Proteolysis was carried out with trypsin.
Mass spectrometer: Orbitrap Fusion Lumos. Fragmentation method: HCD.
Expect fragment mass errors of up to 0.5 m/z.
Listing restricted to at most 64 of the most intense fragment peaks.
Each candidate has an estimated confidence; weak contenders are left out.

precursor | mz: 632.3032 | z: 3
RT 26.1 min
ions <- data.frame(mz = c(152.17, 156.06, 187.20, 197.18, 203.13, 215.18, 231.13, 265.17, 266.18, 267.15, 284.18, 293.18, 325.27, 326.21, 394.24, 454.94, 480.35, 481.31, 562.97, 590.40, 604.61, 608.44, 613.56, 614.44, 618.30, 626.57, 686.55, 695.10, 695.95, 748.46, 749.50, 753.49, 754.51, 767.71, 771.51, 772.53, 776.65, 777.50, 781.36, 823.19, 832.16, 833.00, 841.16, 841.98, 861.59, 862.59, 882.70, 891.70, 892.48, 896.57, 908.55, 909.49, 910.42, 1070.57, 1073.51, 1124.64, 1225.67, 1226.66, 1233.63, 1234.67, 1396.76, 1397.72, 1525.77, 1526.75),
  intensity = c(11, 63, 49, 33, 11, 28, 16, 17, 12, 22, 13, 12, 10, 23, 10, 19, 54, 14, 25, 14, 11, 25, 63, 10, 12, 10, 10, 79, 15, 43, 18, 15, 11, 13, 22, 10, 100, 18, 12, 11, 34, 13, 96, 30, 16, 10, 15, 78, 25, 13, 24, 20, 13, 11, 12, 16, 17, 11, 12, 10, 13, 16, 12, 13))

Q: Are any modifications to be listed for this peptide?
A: No modifications to list.

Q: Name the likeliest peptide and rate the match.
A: LTEYYTSEHYKPVQH - 99%

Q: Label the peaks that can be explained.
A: 156.06 is y1, 187.20 is a2, 197.18 is b2-H2O, 215.18 is b2, 267.15 is y2-NH3, 284.18 is y2, 326.21 is b3-H2O, 454.94 is y7^2+, 480.35 is y4, 481.31 is y4 13C, 562.97 is y9^2+ or b9^2+, 590.40 is y5-H2O, 608.44 is y5, 613.56 is y10^2+, 626.57 is precursor-H2O^3+, 695.10 is y11^2+, 753.49 is y6-H2O or b6-H2O, 771.51 is y6, 772.53 is y6 13C, 776.65 is y12^2+, 832.16 is y13-H2O^2+, 841.16 is y13^2+, 861.59 is b14-H2O^2+, 891.70 is y14^2+, 908.55 is y7, 1124.64 is y9 or b9, 1225.67 is y10, 1226.66 is y10 13C, 1397.72 is b11-H2O

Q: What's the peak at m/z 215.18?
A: Peak m/z 215.18 -> b2: the first 2 residues (LT), charge 1+.

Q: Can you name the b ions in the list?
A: b2.

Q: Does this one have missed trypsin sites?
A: No.